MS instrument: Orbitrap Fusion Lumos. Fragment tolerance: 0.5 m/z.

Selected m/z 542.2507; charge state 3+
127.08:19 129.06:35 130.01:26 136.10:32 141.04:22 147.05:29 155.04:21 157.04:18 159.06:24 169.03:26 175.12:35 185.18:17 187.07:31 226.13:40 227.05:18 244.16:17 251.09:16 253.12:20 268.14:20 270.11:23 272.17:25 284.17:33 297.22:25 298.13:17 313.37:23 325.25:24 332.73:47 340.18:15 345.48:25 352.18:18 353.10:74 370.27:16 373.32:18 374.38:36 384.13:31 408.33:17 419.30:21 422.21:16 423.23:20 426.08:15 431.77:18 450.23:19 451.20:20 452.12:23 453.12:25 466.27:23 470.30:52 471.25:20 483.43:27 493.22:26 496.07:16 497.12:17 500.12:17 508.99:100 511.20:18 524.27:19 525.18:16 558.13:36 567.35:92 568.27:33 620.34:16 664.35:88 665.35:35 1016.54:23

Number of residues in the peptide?
16 amino acid residues.

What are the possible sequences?
  GEGPAVPGDT[Phospho]PPPTPR, probability 99%

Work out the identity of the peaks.
y5+ (567.35); y6+ (664.35); y4+ (470.30); b3-H2O+ (226.13); y7-H3PO4++ (374.38); y10++ (558.13); y1+ (175.12); y5+ M+1 (568.27); y5++ (284.17); b2+ (187.07); b2-H2O+ (169.03); b6-H2O+ (493.22); y2+ (272.17); a2+ (159.06); y10-H3PO4+ (1016.54); y4+ M+1 (471.25); y7++ (423.23); b6+ (511.20); y3+ (373.32); y8-H3PO4++ (431.77); b3+ (244.16)

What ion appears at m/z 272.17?
The signal at m/z 272.17 is annotated y2+: the last 2 residues (PR), charge 1+.

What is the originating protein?
Liprin-alpha-3 (Ppfia3, P60469), residues 705 to 720.

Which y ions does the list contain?
y1, y2, y3, y4, y5, y6, y7 and y10.